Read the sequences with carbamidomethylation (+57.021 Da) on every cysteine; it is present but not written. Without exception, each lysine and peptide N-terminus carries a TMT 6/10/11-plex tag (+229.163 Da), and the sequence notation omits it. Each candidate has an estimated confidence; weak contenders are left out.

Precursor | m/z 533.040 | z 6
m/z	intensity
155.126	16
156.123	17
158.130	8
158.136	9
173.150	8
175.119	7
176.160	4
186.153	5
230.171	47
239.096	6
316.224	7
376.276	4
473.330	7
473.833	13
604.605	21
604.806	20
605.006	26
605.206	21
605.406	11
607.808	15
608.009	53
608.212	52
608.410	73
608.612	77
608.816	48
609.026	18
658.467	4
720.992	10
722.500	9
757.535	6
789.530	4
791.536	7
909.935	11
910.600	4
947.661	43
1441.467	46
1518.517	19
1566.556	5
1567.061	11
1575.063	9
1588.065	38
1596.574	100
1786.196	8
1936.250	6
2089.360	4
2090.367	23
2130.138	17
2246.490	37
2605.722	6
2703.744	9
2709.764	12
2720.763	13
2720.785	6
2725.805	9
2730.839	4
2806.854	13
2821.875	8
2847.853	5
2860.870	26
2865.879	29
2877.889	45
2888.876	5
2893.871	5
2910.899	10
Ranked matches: {"AVKPKAAKPKVVKPK": "low, 45%"}
Measured neutral mass: 3192.196 Da
Assignments: 230.171 -> intact tag; 376.276 -> y1; 473.330 -> y2; 722.500 -> b10+++; 757.535 -> b3; 947.661 -> y9-NH3++

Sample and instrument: The sample derives from Homo sapiens. Sample conditions: strain: iPSC line with NKX2-1 GFP and SFTPC tdTomato reporters; material: iPSC-derived alveolar epithelial type 2 cells; genotype: doxycycline-inducible KRAS G12D in AAVS1; extract: phosphopeptide enrichment; tmt mix: doxycycline vs vehicle. Digestion enzyme: trypsin. The instrument in this experiment was Q Exactive HF-X. Charge deconvolution was applied to those fragments whose charge was readable.